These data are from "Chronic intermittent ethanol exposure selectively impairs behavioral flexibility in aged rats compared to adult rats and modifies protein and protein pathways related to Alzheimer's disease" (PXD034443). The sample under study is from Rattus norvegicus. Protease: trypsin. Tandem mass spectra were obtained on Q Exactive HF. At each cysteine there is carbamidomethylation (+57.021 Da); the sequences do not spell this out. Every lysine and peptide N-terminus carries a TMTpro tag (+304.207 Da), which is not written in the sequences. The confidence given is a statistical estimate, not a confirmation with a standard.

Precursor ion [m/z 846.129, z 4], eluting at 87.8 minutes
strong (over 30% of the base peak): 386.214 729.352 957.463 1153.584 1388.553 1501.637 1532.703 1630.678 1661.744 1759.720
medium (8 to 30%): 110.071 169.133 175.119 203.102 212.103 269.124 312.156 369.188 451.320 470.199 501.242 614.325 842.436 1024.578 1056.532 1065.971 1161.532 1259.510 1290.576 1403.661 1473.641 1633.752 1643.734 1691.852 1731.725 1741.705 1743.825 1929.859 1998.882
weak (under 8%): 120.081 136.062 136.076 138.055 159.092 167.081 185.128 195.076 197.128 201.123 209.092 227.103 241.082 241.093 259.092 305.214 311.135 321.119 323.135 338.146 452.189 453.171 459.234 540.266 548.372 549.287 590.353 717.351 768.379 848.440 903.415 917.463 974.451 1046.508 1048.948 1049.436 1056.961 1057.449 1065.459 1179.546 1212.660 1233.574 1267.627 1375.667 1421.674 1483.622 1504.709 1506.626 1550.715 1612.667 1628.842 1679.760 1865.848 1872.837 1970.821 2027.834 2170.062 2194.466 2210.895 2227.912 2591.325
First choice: EREES[+79.9663]EDELEEPNGSNPVDIDIDPNR (confidence 99%)
Modifications: phosphorylation on S5 | Chemical formula: C129[13C]7H215N36[15N]2O60P | Theoretical neutral mass: 3380.4854 Da | Intensity explained: 78% | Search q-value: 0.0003 | Neutral mass: 3380.487 Da
Annotation: 386.21 = y3 | 1661.74 = b11-H3PO4 | 1759.72 = b11 | 1153.58 = y10 | 957.46 = y8 | 1532.70 = b10-H3PO4 | 1630.68 = b10 | 1388.55 = b8 | 729.35 = y6 | 1501.64 = b9 | 842.44 = y7 | 1290.58 = b8-H3PO4 | 1403.66 = b9-H3PO4 | 169.13 = internal-PV-CO | 1161.53 = b7-H3PO4 | 1259.51 = b7 | 312.16 = internal-PVD | 614.33 = y5 | 212.10 = internal-PN | 470.20 = internal-PNGSN | 1056.53 = y9 | 175.12 = y1 | 269.12 = internal-PNG | 501.24 = y4 | 369.19 = y3-NH3 | 1929.86 = b14-H3PO4 | 1731.73 = a11 | 1065.97 = b16-H3PO4++ | 1473.64 = a9 | 1741.71 = b11-H2O | 2210.90 = b16-H2O | 1267.63 = y11 | 1872.84 = b13-H3PO4 | 197.13 = internal-PV | 1046.51 = b6-H3PO4 | 1612.67 = b10-H2O | 459.23 = b5-H3PO4++ | 540.27 = internal-PVDID | 1483.62 = b9-H2O | 848.44 = b4 | 1970.82 = b13 | 241.08 = internal-EE-H2O | 590.35 = b2 | 2027.83 = b14 | 209.09 = internal-EP-H2O | 227.10 = internal-EP | 305.21 = tag ion | 259.09 = internal-EE | 917.46 = b5-H3PO4